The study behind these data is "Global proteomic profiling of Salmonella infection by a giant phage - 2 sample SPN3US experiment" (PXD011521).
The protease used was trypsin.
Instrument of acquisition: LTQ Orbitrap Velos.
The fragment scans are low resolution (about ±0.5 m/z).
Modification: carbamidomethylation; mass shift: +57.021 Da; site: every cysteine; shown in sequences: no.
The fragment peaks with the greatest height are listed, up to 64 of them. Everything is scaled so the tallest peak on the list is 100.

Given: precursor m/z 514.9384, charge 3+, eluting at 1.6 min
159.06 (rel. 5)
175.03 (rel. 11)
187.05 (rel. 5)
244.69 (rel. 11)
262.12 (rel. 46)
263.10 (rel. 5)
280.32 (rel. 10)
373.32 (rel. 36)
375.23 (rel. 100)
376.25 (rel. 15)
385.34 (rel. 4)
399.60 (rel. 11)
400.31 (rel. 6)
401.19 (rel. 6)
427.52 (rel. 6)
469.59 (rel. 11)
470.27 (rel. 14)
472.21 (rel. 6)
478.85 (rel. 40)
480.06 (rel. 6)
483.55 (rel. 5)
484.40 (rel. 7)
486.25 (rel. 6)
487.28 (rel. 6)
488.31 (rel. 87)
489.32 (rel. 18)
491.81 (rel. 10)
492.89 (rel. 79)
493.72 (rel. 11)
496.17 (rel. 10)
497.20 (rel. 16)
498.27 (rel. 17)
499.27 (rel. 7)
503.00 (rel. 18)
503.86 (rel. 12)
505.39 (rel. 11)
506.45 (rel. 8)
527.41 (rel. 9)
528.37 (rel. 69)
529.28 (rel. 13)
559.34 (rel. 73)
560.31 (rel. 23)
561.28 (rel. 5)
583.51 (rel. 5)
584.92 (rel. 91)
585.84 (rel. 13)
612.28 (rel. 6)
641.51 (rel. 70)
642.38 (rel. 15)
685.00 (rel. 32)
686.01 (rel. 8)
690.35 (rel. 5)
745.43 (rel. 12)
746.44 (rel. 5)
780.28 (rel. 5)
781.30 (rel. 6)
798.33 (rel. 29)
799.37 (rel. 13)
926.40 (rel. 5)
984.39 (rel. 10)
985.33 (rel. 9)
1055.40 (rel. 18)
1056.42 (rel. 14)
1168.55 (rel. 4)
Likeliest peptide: NPTIDAWWALLSR (likely); or NPTLDAWWALLSR (unlikely)
Neutral mass: 1541.793 Da
Peaks accounted for, taking the likeliest candidate: 159.06 [imm. W] | 175.03 [y1] | 244.69 [y4++] | 262.12 [y2] | 280.32 [y5++] | 373.32 [y6++] | 375.23 [y3] | 376.25 [y3 M+1] | 399.60 [b7++] | 470.27 [y4-H2O] | 488.31 [y4] | 489.32 [y4 M+1] | 492.89 [b8++] | 528.37 [b9++] | 559.34 [y5] | 560.31 [y5 M+1] | 584.92 [b10++] | 612.28 [b6] | 641.51 [b11++] | 685.00 [b12++] | 745.43 [y6] | 746.44 [y6 M+1] | 780.28 [b7-H2O] | 781.30 [b7-NH3] | 798.33 [b7] | 799.37 [b7 M+1] | 984.39 [b8] | 1055.40 [b9] | 1056.42 [b9 M+1] | 1168.55 [b10]